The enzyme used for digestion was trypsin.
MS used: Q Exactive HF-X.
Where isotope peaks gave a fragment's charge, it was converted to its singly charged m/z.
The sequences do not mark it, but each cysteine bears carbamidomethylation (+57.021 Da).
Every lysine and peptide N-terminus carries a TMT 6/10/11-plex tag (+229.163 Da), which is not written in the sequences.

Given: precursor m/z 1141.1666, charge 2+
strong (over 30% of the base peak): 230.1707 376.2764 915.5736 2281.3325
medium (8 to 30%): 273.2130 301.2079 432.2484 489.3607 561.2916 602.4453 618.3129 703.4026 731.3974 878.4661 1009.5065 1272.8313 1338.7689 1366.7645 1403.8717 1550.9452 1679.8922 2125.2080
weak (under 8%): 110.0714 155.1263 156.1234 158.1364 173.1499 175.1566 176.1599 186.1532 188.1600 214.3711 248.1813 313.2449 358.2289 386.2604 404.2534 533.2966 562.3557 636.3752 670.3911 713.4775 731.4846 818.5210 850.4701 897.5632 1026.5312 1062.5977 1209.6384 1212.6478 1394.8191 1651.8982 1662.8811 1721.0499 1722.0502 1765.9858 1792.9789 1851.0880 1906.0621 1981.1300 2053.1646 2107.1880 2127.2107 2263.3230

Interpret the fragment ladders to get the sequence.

The 2+ precursor ion, m/z 1141.1666, has neutral mass 2280.319 Da.

y series (read from the C-terminus; start 19.018, water plus a proton):
y1 376.2764: +357.2586 = K(+229.16)
y2 489.3607: +113.0843 = L/I
y3 602.4453: +113.0846 = L/I
y4 731.4846: +129.0393 = E
y5 818.5210: +87.0364 = S
y6 915.5736: +97.0526 = P
y7 1272.8313: +357.2577 = K(+229.16)
y8 1403.8717: +131.0404 = M
y9 1550.9452: +147.0735 = F
y11 1721.0499: +170.1047 = a gap, perhaps A + V, or G + L/I
y13 1981.1300: +260.0801 = a gap, perhaps E + M
Remainder from the last y ion to MH+: 300.20 = A with the terminal +229.16

We read the b series from the N-terminus, starting from a proton (1.007):
b1 301.2079: +300.2006 = A with the terminal +229.16
b2 432.2484: +131.0405 = M
b3 561.2916: +129.0432 = E
b4 618.3129: +57.0213 = G
b5 731.3974: +113.0845 = L/I
b6 878.4661: +147.0687 = F
b7 1009.5065: +131.0404 = M
b8 1366.7645: +357.2580 = K(+229.16)
b 1679.8922: +313.1277 = an unread stretch
b 1792.9789: +113.0867 = L/I
b 1906.0621: +113.0832 = L/I
(MH+ - H2O) less the final b ion: 357.25 = K(+229.16)

Result: AMEGIFMKPSELLK, 2280.319 Da (calculated). The masses do not tell L from I, so that choice is not read from the ladders.

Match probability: 99%
Explained peaks: tag ion at 230.17, a1 at 273.21, b1 at 301.21, y1 at 376.28, a2 at 404.25, b2 at 432.25, y2 at 489.36, a3 at 533.30, b3 at 561.29, y3 at 602.45, b4 at 618.31, int. FMK at 636.38, a5 at 703.40, y4-18 at 713.48, b5 at 731.40, y4 at 731.48, y5 at 818.52, a6 at 850.47, b6 at 878.47, y6-18 at 897.56, y6 at 915.57, b7 at 1009.51, y7 at 1272.83, a8 at 1338.77, b8 at 1366.76, y8 at 1403.87, y9 at 1550.95, a11 at 1651.90, b11-17 at 1662.88, b11 at 1679.89, y11 at 1721.05, y11 iso1 at 1722.05, b12 at 1792.98, b13 at 1906.06, y13 at 1981.13, parent at 2281.33